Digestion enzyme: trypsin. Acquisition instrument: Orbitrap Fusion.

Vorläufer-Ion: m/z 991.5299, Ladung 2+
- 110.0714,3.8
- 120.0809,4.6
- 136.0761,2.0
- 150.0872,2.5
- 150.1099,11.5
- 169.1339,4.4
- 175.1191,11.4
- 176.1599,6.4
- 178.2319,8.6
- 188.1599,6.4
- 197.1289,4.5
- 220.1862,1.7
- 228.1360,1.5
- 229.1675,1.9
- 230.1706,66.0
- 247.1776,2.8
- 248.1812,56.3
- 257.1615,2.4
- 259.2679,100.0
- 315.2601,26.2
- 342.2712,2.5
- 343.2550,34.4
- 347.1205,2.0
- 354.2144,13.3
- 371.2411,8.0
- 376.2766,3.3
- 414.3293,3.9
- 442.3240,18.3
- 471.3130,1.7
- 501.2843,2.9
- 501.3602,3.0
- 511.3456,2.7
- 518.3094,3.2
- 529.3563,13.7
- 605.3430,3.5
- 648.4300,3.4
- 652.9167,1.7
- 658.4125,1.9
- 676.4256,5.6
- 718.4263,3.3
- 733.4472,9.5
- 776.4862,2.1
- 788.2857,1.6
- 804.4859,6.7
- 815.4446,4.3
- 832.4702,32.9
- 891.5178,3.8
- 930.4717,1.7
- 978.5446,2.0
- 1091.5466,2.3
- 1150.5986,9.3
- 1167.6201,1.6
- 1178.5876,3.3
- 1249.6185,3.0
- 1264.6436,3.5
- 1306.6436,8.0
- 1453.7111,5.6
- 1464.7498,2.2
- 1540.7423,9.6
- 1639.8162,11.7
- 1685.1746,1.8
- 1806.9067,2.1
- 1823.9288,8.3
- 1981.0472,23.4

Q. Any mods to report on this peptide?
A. Yes, a TMT 6/10/11-plex tag on the N-terminus.

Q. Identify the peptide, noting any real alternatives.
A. (tmt)-IVSFGASSGDNLSFPVR (99%)

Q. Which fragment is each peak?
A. 175.1191 is y1, 371.2411 is y3, 518.3094 is y4, 605.3430 is y5, 718.4263 is y6, 832.4702 is y7, 1091.5466 is y10, 1178.5876 is y11, 1249.6185 is y12, 1306.6436 is y13, 1453.7111 is y14, 1540.7423 is y15, 1639.8162 is y16, 343.2550 is b1, 442.3240 is b2, 529.3563 is b3, 676.4256 is b4, 733.4472 is b5, 804.4859 is b6, 891.5178 is b7, 978.5446 is b8, 1150.5986 is b10, 1264.6436 is b11, 1464.7498 is b13, 257.1615 is y2-NH3, 354.2144 is y3-NH3, 501.2843 is y4-NH3, 815.4446 is y7-NH3, 930.4717 is y8-NH3, 511.3456 is b3-H2O, 658.4125 is b4-H2O, 315.2601 is a1, 414.3293 is a2, 501.3602 is a3, 648.4300 is a4, 776.4862 is a6, 169.1339 is internal-PV-CO, 197.1289 is internal-PV, 228.1360 is internal-NL, 347.1205 is internal-SSGD, 120.0809 is imm(F), 230.1706 is cleaved tag

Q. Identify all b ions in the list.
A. b1, b2, b3, b4, b5, b6, b7, b8, b10, b11 and b13.

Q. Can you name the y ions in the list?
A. y1, y3, y4, y5, y6, y7, y10, y11, y12, y13, y14, y15 and y16.